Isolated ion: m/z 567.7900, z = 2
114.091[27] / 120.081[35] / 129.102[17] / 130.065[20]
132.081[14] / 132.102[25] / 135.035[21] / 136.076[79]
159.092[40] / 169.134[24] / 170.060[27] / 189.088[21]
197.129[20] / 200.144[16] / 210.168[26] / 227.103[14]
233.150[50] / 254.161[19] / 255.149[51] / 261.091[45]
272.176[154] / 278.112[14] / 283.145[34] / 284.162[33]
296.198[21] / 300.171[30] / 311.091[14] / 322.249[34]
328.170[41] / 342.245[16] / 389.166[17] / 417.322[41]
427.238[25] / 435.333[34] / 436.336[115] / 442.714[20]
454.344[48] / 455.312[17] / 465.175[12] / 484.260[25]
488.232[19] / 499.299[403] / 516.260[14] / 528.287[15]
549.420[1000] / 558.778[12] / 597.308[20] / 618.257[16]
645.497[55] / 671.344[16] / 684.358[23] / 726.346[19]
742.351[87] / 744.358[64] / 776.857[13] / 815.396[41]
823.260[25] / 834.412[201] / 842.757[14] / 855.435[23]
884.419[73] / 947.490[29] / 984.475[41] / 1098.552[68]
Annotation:
b(9)-H2O 884.419
b(7) 744.358
y(2) 233.150
b(3) 328.170
b(8) 815.396
a(3) 300.171
y(1)-H2O 114.091
b(4) 427.238
y(1) 132.102
b(6)-H2O 597.308
b(7)-H2O 726.346
b(5) 528.287
precursor-H2O++ 558.778
Plausible peptides: {"MPVVTSEASTL": 0.90}
PTMs: none; Intensity explained: 12%; Backbone bonds with an ion: 7 of 10; Protein: Mucin-17 (MUC17, Q685J3); Location: 2230-2240; Order taken from the database: M1-V3, S6-E7

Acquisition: Derived from Homo sapiens. Sample details: material: primary tumor tissue (rectum); clinical group: rectum adenocarcinoma; extract: HLA class I peptides (W6/32 immunoprecipitation). Protease: none. What were the spectra measured on? Orbitrap Ascend.